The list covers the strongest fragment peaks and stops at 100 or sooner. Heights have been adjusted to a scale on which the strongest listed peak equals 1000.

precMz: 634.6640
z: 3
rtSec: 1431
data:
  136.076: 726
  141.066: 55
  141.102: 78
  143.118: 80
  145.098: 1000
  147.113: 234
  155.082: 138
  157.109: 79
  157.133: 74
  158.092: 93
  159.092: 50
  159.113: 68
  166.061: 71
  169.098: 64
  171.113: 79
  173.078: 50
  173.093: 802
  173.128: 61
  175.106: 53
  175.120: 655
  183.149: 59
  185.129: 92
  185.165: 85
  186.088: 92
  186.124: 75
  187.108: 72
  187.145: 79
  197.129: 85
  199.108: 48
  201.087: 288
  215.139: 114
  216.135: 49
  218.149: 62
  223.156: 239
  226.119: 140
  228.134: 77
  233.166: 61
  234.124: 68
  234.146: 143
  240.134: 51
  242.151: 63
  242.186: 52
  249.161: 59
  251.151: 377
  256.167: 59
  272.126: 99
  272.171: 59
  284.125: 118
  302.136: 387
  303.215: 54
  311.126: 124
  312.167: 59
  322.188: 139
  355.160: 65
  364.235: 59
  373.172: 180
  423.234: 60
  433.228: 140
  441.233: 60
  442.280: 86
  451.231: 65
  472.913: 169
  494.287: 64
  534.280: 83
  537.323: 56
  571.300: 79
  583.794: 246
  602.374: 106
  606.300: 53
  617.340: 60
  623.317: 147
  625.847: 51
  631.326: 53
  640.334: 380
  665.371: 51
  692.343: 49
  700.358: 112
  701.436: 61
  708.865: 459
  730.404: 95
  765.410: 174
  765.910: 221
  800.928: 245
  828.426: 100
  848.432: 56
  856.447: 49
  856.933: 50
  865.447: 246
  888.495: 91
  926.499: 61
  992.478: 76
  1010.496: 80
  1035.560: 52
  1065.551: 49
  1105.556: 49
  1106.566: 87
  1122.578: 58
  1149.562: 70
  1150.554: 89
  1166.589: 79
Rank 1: TAEALHLTAELEEYRR (near certain, 99%)
Modifications: none
Molecular formula: C82H132N24O28
Theoretical neutral mass: 1900.9643 Da
Matched intensity: 68%
Cleavages seen: 11 of 15
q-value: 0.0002
Precursor neutral mass: 1900.970 Da
Residues the ladder does not order: T1-A2, A9-E10, L11-E12, Y14-R15
Annotated peaks: 136.076 -> Y immonium, 145.098 -> a2, 155.082 -> b2-18, 157.109 -> y1-18, 157.133 -> int. AL-28, 158.092 -> y1-17, 173.093 -> b2, 175.120 -> y1, 185.129 -> int. AL, 187.145 -> int. LT-28, 197.129 -> int. LT-18, 201.087 -> int. AE, 215.139 -> int. LT, 223.156 -> int. LH-28, 251.151 -> int. LH, 272.126 -> int. AEA, 284.125 -> b3-18, 302.136 -> b3, 312.167 -> b6^2+, 322.188 -> int. ALH, 355.160 -> b4-18, 364.235 -> int. LHL, 373.172 -> b4, 423.234 -> int. HLTA, 433.228 -> y6^2+, 451.231 -> int. EALH, 494.287 -> y3, 583.794 -> y9^2+, 606.300 -> y4-17, 623.317 -> b6, 631.326 -> b12-18^2+, 640.334 -> b12^2+, 700.358 -> y11-17^2+, 708.865 -> y11^2+, 765.410 -> y12^2+, 765.910 -> y12^2+ isotope, 800.928 -> y13^2+, 848.432 -> y6-17, 856.447 -> y14-18^2+, 856.933 -> y14-17^2+, 865.447 -> y6, 1065.551 -> y8, 1149.562 -> y9-17, 1166.589 -> y9

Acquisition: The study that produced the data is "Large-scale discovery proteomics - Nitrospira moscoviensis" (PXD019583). Sample: Nitrospira moscoviensis. Conditions of this sample: strain: M-1; genome: NZ_CP011801.1; material: cells; medium: NOB mineral salts medium with nitrite; setting: membrane bioreactor, steady state; extract: membrane protein fraction (DDM solubilised). Proteolysis: trypsin. Instrument of acquisition: Q Exactive.